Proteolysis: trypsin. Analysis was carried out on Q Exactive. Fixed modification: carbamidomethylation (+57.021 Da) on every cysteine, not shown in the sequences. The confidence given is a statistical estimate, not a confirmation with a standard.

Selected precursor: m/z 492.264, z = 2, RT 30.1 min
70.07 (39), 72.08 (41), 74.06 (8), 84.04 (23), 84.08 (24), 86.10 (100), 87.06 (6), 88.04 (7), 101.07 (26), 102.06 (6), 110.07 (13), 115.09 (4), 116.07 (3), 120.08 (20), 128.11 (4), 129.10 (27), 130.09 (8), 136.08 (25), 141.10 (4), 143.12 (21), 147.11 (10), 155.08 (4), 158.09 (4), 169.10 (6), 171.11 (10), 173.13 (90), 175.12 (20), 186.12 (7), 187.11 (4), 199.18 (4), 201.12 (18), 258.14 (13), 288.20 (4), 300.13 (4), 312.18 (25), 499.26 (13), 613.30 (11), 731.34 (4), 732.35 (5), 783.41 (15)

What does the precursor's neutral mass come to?
The expression (m/z − 1.00728) × 2 evaluates to 982.513 Da.

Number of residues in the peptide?
Its length is 9 residues.

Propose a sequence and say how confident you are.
{"SIGISVDHR": "high, 90%"}

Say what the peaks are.
y1+ = 175.12 | y2+ = 312.18 | y5+ = 613.30 | y7+ = 783.41 | b2+ = 201.12 | b3+ = 258.14 | y1-NH3+ = 158.09 | a2+ = 173.13 | int IG-CO = 143.12 | int SV-H2O = 169.10 | int IG = 171.11 | int SV = 187.11 | imm(V) = 72.08 | imm(L/I) = 86.10 | imm(D) = 88.04 | imm(H) = 110.07